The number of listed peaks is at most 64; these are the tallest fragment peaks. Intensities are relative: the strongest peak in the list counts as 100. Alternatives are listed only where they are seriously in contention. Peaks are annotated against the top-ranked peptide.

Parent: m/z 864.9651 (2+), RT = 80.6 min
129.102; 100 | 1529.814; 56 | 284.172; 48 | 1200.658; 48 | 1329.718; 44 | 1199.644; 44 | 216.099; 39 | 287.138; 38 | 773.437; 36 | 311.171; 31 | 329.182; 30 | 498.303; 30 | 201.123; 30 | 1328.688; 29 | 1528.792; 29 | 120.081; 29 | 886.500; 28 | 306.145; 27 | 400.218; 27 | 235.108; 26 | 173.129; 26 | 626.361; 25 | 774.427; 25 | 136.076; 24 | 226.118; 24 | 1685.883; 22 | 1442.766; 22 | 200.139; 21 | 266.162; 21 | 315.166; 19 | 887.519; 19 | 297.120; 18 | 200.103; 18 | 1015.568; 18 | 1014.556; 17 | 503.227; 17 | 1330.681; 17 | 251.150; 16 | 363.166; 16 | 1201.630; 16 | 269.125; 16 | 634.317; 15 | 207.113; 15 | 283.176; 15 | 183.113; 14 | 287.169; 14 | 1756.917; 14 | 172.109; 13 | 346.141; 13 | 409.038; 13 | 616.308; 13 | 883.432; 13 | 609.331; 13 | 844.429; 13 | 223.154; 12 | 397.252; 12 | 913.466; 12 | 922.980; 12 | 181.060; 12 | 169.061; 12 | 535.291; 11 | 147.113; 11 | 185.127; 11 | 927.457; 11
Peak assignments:
- 147.113: y(1) +K
- 284.172: y(2) +H
- 397.252: y(3) +L
- 1015.568: y(8)
- 1329.718: y(11) +AKD
- 216.099: b(2) +NT
- 329.182: b(3) +L
- 400.218: b(4) +A
- 1201.630: b(11)
- 129.102: y(1)-H2O
- 266.162: y(2)-H2O
- 311.171: b(3)-H2O
Assignment: NTLAAKDAIM[Oxidation]RMLHK
Conf.: 55%
Not ruled out: NTLAAKDAIMRM[Oxidation]LHK, 40%
Same sequence; the site is what is uncertain.
From protein: Vigilin (4921511C20Rik, Q8BVT7); Position in protein: 313-327; Taxon: Mus musculus; Observed mass: 1727.916 Da

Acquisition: The sample is from Mus musculus. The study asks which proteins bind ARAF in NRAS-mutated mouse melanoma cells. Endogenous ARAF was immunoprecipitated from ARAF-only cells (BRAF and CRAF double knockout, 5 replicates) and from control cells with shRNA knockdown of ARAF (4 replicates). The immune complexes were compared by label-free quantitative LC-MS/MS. Conditions of this sample: strain: NRAS-mutated mouse melanoma cells; material: cultured melanoma cells; medium: HAM F-12 with 10% fetal bovine serum; extract: anti-ARAF immunoprecipitation, on-bead tryptic digest. Proteolytic enzyme: trypsin. Mass spectrometer: Q Exactive HF-X. Fragmentation method: HCD.